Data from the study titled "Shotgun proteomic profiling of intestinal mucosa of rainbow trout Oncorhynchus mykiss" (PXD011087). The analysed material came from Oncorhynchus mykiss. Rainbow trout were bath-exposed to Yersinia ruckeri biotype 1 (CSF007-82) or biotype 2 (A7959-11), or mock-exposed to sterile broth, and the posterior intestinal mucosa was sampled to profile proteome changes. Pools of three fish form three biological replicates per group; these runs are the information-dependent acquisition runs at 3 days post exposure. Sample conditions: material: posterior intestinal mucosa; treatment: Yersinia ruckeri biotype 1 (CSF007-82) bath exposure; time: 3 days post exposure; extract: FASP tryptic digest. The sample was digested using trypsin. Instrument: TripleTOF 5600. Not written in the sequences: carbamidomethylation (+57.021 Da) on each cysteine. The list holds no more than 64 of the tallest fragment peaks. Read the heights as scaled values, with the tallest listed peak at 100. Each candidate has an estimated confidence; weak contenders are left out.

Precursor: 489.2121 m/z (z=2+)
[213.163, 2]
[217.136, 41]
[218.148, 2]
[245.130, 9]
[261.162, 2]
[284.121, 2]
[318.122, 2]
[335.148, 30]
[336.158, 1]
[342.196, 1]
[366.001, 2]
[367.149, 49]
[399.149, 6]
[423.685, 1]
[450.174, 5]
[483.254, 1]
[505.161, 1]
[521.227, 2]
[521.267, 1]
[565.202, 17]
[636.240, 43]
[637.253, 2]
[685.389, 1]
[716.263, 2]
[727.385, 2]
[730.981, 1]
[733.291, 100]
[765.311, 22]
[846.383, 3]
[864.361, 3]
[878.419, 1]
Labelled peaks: 217.136 is a2, 245.130 is b2, 284.121 is int(PAD), 318.122 is y2-NH3, 335.148 is y2, 367.149 is y6++, 399.149 is int(PADD), 423.685 is y7++, 450.174 is y3, 565.202 is y4, 636.240 is y5, 716.263 is y6-NH3, 733.291 is y6, 846.383 is y7
Suggested sequence: MLPADDCR (confidence 0.99)
Explained intensity: 87%; Bonds covered: 6 of 7; Neutral mass: 976.410 Da; Order taken from the database: C7-R8